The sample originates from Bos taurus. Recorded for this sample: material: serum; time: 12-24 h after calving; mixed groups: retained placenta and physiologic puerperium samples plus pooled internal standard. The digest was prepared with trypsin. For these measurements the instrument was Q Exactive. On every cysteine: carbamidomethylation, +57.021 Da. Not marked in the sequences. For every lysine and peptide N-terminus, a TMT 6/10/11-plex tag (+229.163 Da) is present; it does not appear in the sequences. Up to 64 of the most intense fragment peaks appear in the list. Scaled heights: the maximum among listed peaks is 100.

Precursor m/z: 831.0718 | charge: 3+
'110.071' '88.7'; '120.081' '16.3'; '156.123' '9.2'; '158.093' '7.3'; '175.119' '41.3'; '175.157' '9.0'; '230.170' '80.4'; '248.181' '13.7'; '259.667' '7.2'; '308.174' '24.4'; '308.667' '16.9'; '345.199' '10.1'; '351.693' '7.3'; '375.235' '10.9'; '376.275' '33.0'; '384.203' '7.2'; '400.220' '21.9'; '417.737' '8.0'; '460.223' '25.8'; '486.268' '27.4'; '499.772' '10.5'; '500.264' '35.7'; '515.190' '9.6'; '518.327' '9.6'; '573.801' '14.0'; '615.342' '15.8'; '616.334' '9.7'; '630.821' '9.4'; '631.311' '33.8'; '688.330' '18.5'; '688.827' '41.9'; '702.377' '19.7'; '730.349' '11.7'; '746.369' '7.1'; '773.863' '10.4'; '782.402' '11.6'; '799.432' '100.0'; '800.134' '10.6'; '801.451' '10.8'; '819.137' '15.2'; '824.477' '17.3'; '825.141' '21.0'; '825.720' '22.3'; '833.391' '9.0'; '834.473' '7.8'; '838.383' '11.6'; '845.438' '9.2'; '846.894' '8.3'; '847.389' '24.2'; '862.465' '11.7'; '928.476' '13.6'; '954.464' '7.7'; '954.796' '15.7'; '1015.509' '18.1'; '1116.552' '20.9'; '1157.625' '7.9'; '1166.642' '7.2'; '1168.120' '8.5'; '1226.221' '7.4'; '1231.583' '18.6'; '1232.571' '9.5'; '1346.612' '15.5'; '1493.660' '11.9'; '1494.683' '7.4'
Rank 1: NRDFVHFDDTSEPPTETVR [firm]
PTMs: only the fixed ones
Molecular formula: C105[13C]4H164N29[15N]O37
Share of listed intensity explained: 55%
Cleavages seen: 11 of 18
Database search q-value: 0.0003
Protein: Alpha-2-macroglobulin (A2M, Q7SIH1)
Location: 716-734
Precursor neutral mass: 2490.194 Da
Fragment matches: y7 = 799.432, H immonium = 110.071, intact tag = 230.170, y1 = 175.119, y4-H2O = 486.268, b3(2+) = 308.174, y7(2+) = 400.220, y10 = 1116.552, y6 = 702.377, y11 = 1231.583, b9(2+) = 688.330, y9 = 1015.509, F immonium = 120.081, b3 = 615.342, y12 = 1346.612, y8 = 928.476, b10-NH3(2+) = 730.349, y7-NH3 = 782.402, b12-NH3(2+) = 838.383, y3 = 375.235, b6(2+) = 499.772, b11-NH3(2+) = 773.863, internal HFDD = 515.190, b8(2+) = 630.821, b12(2+) = 846.894, y1-NH3 = 158.093, y6(2+) = 351.693, internal FVH = 384.203